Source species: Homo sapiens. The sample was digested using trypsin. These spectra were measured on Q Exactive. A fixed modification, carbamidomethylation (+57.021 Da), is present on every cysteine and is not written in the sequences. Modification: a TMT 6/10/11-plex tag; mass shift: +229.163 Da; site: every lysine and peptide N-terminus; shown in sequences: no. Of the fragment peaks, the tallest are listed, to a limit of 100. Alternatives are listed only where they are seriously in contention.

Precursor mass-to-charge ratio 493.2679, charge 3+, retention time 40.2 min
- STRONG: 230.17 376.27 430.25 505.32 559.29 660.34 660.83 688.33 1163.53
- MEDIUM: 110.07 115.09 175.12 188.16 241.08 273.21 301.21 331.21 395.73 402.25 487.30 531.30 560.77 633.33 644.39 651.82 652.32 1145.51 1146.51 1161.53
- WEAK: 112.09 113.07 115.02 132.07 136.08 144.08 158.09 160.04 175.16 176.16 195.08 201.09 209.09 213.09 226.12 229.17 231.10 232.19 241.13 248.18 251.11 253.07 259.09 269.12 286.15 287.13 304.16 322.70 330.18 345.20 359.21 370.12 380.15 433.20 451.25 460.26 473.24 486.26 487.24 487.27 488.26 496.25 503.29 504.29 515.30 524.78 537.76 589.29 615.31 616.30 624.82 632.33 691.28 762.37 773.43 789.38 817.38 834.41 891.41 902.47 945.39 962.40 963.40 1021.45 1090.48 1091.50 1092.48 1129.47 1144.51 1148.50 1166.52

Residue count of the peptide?
Number of residues: 8.

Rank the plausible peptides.
AEEEEREK, 0.99

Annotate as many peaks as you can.
112.09	R-NH3 immonium
230.17	cleaved tag
273.21	a1
301.21	b1
322.70	y3-NH3++
331.21	y3++
376.27	y1
395.73	y4++
402.25	a2
430.25	b2
451.25	y5-H2O++
460.26	y5++
487.24	b6++
487.27	parent-H2O+++
487.30	y2-H2O
505.32	y2
524.78	y6++
531.30	a3
559.29	b3
589.29	y7++
644.39	y3-NH3
660.34	a4
688.33	b4
773.43	y4-NH3
789.38	a5
817.38	b5
902.47	y5-NH3

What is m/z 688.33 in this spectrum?
The ion at m/z 688.33 is b4, corresponding to the first 4 residues (AEEE), charge 1+.

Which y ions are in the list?
y1, y2, y3, y4, y5, y6 and y7.

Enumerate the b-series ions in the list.
b1, b2, b3, b4, b5 and b6.